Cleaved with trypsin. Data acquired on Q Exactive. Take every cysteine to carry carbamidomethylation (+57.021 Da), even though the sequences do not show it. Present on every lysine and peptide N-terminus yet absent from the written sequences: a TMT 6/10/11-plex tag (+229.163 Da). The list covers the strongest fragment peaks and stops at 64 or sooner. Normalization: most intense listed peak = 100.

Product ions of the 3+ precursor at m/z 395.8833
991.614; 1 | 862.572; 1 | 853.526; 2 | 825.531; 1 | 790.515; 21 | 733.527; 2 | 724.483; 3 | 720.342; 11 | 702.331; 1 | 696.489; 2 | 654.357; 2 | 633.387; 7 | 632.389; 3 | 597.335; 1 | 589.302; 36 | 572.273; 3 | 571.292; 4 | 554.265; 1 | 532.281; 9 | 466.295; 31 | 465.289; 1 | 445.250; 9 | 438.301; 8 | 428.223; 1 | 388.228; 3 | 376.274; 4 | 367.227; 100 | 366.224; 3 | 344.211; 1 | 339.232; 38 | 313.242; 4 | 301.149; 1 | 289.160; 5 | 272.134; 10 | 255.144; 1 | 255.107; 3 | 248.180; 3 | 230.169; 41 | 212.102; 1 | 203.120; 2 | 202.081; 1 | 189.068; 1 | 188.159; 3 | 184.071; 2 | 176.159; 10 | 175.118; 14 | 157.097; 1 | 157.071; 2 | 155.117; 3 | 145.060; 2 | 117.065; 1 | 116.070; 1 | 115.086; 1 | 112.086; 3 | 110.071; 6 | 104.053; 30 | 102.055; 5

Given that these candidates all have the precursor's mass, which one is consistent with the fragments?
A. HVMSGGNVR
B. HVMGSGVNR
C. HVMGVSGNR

B - HVMGSGVNR. Count the b and y ions that match: 8 for A, 11 for B and 9 for C.

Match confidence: 99%
Annotation: 104.053 imm M, 110.071 imm H, 112.086 imm R-NH3, 117.065 internal GS-CO, 145.060 internal GS, 157.097 internal GV, 175.118 y1, 184.071 internal GSG-H2O, 189.068 internal MG, 202.081 internal GSG, 230.169 whole tag, 272.134 y2-NH3, 289.160 y2, 301.149 internal GSGV, 339.232 a1, 367.227 b1, 388.228 y3, 428.223 y4-NH3, 438.301 a2, 445.250 y4, 466.295 b2, 532.281 y5, 571.292 y6-H2O, 572.273 y6-NH3, 589.302 y6, 597.335 b3, 654.357 b4, 702.331 y7-H2O, 720.342 y7